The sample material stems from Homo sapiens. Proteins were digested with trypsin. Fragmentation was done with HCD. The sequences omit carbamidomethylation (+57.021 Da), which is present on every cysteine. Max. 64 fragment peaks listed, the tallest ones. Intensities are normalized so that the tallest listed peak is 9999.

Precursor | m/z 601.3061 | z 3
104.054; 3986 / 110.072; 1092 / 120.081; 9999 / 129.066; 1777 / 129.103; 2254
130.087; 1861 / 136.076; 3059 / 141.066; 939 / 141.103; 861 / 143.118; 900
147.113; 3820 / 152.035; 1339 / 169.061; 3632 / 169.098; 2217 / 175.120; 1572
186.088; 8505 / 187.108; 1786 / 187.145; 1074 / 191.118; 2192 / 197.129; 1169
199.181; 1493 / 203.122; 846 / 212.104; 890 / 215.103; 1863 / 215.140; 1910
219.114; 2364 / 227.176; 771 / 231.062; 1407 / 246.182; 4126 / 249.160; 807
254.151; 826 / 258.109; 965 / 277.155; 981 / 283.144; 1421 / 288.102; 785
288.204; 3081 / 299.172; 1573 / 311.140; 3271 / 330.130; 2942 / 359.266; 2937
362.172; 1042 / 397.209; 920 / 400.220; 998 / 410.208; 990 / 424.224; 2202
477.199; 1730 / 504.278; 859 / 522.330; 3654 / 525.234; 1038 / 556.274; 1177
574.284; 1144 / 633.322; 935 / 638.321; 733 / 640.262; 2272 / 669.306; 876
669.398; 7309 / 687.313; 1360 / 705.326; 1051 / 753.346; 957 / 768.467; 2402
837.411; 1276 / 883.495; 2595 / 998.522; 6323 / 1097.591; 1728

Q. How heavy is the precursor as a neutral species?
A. Taking the proton mass 1.00728 off the m/z and then multiplying by 3 gives 1800.896 Da.

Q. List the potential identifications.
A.
  GQLTSSMVDDVFYIVK, 99%

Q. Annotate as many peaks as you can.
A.
* 104.054 = immonium M
* 120.081 = immonium F
* 129.103 = y1-H2O+
* 130.087 = y1-NH3+
* 136.076 = immonium Y
* 147.113 = y1+
* 169.061 = b2-NH3+
* 186.088 = b2+
* 187.108 = VD-CO internal
* 187.145 = LT-CO internal
* 197.129 = LT-H2O internal
* 215.103 = VD internal
* 215.140 = LT internal
* 231.062 = DD internal
* 246.182 = y2+
* 249.160 = YI-CO internal
* 277.155 = YI internal
* 283.144 = FY-CO internal
* 299.172 = b3+
* 311.140 = FY internal
* 330.130 = VDD internal
* 359.266 = y3+
* 362.172 = DVF internal
* 400.220 = b4+
* 410.208 = VFY internal
* 424.224 = FYI internal
* 477.199 = DDVF internal
* 522.330 = y4+
* 525.234 = DVFY internal
* 556.274 = b6-H2O+
* 574.284 = b6+
* 669.398 = y5+
* 687.313 = b7-H2O+
* 705.326 = b7+
* 768.467 = y6+
* 883.495 = y7+
* 998.522 = y8+
* 1097.591 = y9+

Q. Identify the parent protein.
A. Conserved oligomeric Golgi complex subunit 4 (COG4, Q9H9E3), residues 444 to 459.

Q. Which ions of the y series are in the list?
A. y1, y2, y3, y4, y5, y6, y7, y8 and y9.

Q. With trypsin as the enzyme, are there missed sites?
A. No missed cleavages.

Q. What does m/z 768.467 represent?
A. m/z 768.467 is assigned as y6+, that is, the last 6 residues (VFYIVK), charge 1+.